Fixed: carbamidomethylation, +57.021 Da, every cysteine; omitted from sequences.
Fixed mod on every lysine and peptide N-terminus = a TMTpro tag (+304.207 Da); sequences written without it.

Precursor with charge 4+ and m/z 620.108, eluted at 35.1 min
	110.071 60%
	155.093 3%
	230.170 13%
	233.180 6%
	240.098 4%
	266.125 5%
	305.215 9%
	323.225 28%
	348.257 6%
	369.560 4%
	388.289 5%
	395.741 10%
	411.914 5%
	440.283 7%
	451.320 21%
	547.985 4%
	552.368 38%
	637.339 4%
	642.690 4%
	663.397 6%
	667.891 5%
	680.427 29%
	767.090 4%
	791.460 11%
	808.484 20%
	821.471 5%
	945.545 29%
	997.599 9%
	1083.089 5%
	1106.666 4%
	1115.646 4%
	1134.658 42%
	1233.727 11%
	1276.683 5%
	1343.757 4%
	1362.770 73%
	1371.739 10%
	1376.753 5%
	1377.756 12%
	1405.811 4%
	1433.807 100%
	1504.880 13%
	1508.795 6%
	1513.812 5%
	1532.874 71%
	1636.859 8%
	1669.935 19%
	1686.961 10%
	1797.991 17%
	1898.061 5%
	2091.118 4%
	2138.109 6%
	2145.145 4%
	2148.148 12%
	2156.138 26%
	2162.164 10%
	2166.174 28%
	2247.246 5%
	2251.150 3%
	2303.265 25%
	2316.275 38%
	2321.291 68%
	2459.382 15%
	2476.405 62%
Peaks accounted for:
| m/z | ion |
|---|---|
| 451.32 | y1 +K |
| 552.37 | y2 +T |
| 680.43 | y3 +Q |
| 808.48 | y4 +Q |
| 945.55 | y5 +H |
| 1115.65 | y7 +AV |
| 1343.76 | y9 +VE |
| 997.60 | b3 +MKE |
| 1134.66 | b4 +H |
| 1233.73 | b5 +V |
| 411.91 | b5^3+ |
| 1362.77 | b6 +E |
| 1433.81 | b7 +A |
| 1532.87 | b8 +V |
| 1669.94 | b9 +H |
| 1797.99 | b10 +Q |
| 642.69 | b11^3+ +Q |
| 663.40 | y3-NH3 |
| 791.46 | y4-NH3 |
| 395.74 | y4-H2O^2+ |
| 1106.67 | a4 |
| 1405.81 | a7 |
| 1504.88 | a8 |
| 266.13 | int. HQ |
| 110.07 | imm(H) |
| 305.22 | whole tag |
Suggested sequence: MKEHVEAVHQQTK
Probability correct: 99%
Modified residues: only the fixed ones
Theoretical neutral mass: 2476.4042 Da
From protein: XIAP associated factor 1 (Xaf1, A0A8I5ZLW0)
Precursor neutral mass: 2476.403 Da
Residues the ladder does not order: M1-E3

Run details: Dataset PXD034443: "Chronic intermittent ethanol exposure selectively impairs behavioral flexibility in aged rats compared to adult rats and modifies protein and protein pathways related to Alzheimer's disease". Taxon: Rattus norvegicus. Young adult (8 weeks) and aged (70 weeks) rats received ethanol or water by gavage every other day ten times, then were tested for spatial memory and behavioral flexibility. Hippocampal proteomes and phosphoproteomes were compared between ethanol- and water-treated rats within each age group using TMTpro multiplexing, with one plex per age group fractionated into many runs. Experimental condition: material: hippocampus; time: young adult (8 weeks old at start); tmt mix: ethanol gavage and water gavage rats; fraction: 7. The protease used was trypsin. Note that the instrument was Q Exactive HF.